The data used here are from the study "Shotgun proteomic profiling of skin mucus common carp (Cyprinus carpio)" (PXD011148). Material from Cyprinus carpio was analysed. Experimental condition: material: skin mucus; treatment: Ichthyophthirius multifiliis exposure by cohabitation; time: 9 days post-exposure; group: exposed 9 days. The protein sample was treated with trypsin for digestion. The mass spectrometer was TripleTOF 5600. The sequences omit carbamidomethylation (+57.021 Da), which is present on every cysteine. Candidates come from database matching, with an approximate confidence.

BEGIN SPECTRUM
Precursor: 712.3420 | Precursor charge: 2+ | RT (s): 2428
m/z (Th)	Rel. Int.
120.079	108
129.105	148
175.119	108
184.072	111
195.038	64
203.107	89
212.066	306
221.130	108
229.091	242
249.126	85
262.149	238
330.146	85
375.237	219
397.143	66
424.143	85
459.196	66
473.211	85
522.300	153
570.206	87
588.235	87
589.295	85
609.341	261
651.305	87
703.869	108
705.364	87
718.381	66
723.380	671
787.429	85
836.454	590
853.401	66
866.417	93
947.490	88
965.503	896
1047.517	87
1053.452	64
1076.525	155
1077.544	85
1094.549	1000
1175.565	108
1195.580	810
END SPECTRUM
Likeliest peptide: NNTEELNSFISR [99%]
Modified residues: none
Formula: C59H94N18O23
Precursor error: -3.1 ppm
Explained intensity: 78%
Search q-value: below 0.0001
Order not fixed by the main ion series: none
Peaks accounted for: 175.119 y1; 262.149 y2; 375.237 y3; 522.300 y4; 609.341 y5; 723.380 y6; 836.454 y7; 965.503 y8; 1094.549 y9; 1195.580 y10; 229.091 b2; 330.146 b3; 588.235 b5; 705.364 y6-H2O; 947.490 y8-H2O; 1076.525 y9-H2O; 589.295 y10-H2O++; 212.066 b2-NH3; 570.206 b5-H2O; 120.079 Imm-F